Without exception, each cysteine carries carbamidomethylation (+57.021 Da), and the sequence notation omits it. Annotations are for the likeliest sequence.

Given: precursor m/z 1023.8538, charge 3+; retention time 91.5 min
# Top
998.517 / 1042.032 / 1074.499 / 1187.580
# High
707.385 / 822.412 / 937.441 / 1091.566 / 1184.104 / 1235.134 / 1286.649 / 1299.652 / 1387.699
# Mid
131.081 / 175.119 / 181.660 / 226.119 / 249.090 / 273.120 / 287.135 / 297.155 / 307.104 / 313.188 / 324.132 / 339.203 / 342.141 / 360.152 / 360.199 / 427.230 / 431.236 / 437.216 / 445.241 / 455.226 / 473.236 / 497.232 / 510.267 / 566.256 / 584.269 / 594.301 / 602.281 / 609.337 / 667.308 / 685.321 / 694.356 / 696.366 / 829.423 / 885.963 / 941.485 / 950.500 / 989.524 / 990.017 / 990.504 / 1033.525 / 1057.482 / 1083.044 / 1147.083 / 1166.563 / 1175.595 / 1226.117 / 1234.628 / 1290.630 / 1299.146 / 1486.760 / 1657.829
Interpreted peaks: 131.081 = a2+, 175.119 = y1+, 226.119 = internal-PQ, 273.120 = b4+, 287.135 = internal-TGQ, 339.203 = internal-PQL, 342.141 = b5-H2O+, 360.152 = b5+, 360.199 = y3+, 431.236 = y4+, 445.241 = a6+, 455.226 = b6-H2O+, 473.236 = b6+, 510.267 = internal-PQLGN, 584.269 = b7-H2O+, 594.301 = y5+, 602.281 = b7+, 609.337 = internal-PQLGNV, 685.321 = b8-H2O+, 694.356 = y12++, 707.385 = y6+, 822.412 = y7+, 829.423 = y15++, 885.963 = y16++, 937.441 = y8+, 941.485 = y17-NH3++, 998.517 = y18++, 1033.525 = y19-NH3++, 1042.032 = y19++, 1057.482 = b12-NH3+, 1074.499 = b12+, 1083.044 = y20-NH3++, 1091.566 = y20++, 1147.083 = y21-NH3++, 1175.595 = y22-NH3++, 1184.104 = y22++, 1187.580 = y10+, 1226.117 = y23-NH3++, 1234.628 = y23++, 1235.134 = y23++ isotope, 1286.649 = y11+, 1290.630 = y24-NH3++, 1299.146 = y24++, 1299.652 = y24++ isotope, 1387.699 = y12+, 1486.760 = y13+, 1657.829 = y15+
Peptide call: SAGGSIETGQVSPQLGNVTVLHDDLYAGQR 90%
PTMs: none
Elemental formula: C130H209N39O47
Monoisotopic mass: 3068.5163 Da
Mass error: +7.6 ppm
Bond coverage: 21 of 29
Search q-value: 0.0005
Stretches of unproven order: S1-G4, G9-Q10, P13-Q14, G16-N17, L21-H22, G28-Q29

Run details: The analysed material came from Mycobacterium tuberculosis H37Rv. Enzyme: trypsin. The spectra were recorded on Orbitrap Eclipse.